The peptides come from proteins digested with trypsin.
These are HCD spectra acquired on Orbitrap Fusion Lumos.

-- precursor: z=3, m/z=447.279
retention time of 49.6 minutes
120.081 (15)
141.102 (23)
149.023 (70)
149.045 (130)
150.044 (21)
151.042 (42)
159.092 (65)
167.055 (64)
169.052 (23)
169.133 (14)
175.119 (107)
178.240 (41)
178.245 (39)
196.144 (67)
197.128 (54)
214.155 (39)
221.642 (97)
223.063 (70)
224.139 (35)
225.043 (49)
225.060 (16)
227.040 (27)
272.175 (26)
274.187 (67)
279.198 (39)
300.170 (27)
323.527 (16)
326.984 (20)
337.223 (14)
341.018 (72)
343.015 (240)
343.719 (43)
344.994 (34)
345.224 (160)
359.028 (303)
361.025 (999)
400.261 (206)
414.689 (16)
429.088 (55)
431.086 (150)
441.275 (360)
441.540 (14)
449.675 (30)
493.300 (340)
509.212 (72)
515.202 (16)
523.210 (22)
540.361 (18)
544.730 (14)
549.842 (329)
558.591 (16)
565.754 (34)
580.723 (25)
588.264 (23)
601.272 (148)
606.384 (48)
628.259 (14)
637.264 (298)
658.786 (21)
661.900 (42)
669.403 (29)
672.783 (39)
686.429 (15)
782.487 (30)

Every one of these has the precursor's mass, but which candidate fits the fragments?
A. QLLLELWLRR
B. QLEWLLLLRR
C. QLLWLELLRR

QLLWLELLRR, listed as C. b and y ions matched to peaks: 4 for A, 4 for B and 8 for C.

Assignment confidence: near certain, 99%
Matched peaks: 441.28 -> parent-18(3+), 493.30 -> y7(2+), 549.84 -> y8(2+), 400.26 -> y6(2+), 175.12 -> y1, 159.09 -> Imm-W, 606.38 -> y9(2+), 343.72 -> y5(2+), 279.20 -> y4(2+), 214.16 -> a2, 224.14 -> b2-18, 782.49 -> y6-17, 669.40 -> y5-17, 540.36 -> y4-17, 686.43 -> y5, 337.22 -> b3-18